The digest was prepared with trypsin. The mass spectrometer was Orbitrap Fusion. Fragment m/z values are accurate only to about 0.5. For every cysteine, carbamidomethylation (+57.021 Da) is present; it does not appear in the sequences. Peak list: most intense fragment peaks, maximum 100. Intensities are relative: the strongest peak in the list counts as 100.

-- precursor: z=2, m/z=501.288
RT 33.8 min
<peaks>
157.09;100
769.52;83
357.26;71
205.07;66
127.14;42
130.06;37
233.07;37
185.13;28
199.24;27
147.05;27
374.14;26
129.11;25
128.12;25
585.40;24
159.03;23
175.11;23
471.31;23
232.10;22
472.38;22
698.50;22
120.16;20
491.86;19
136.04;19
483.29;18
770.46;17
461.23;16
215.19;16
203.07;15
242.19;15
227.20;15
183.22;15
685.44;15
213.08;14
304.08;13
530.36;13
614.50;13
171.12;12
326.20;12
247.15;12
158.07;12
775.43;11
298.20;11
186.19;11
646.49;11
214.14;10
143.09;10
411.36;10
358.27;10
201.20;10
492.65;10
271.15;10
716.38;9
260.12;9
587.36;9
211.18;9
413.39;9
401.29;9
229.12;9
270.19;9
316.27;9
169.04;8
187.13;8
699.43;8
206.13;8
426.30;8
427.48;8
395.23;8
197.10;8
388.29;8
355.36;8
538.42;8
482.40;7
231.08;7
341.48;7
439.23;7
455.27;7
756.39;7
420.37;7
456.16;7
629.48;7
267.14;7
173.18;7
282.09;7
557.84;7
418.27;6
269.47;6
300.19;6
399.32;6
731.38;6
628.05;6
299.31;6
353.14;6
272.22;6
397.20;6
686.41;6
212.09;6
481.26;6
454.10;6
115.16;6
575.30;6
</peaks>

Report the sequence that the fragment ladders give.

The precursor appears at m/z 501.288 with charge 2+; its neutral mass is 1000.561 Da.

Starting from water plus a proton (19.018), the y series reads from the C-terminus:
y1 147.05: +128.03 = K/Q
y2 260.12: +113.07 = L/I
y3 357.26: +97.14 = P
y5 585.40: +228.14 = a mass that would fit D + L/I, or E + V, or M + P, or N + N
y6 698.50: +113.10 = L/I
y7 769.52: +71.02 = A
Taking the last y ion from MH+ leaves 232.05 = a mass that would fit M + T

Take a proton (1.007) as the start and read the b series from the N-terminus:
b2 233.07: +232.06 = a mass that would fit M + T
b3 304.08: +71.01 = A
b5 530.36: +226.28 = a mass that would fit E + P, or L/I + L/I

Given the precursor mass, the b ion at 530.36 and the y ion at 585.40 break bonds that are 113.18 apart: L/I
Given the precursor mass, the b ion at 530.36 and the y ion at 357.26 break bonds that are 114.96 apart: D

Result: [232.06 Da]ALLDPL(K/Q), incomplete where a mass is shown. Leu and Ile weigh the same, so both are written L.

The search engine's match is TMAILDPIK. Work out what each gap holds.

The gap of 232.06 is TM, calculated 232.088.
The peptide's calculated mass is 1000.563 Da.

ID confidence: 99%
Annotated peaks:
ion	m/z
y1-H2O	129.11
y1	147.05
a2	205.07
b2-H2O	215.19
b2	233.07
y2-H2O	242.19
y2	260.12
b3	304.08
y3	357.26
y3 iso1	358.27
b4-H2O	399.32
y4-NH3	455.27
b5	530.36
y5	585.40
y6	698.50
y6 iso1	699.43
y7	769.52
y7 iso1	770.46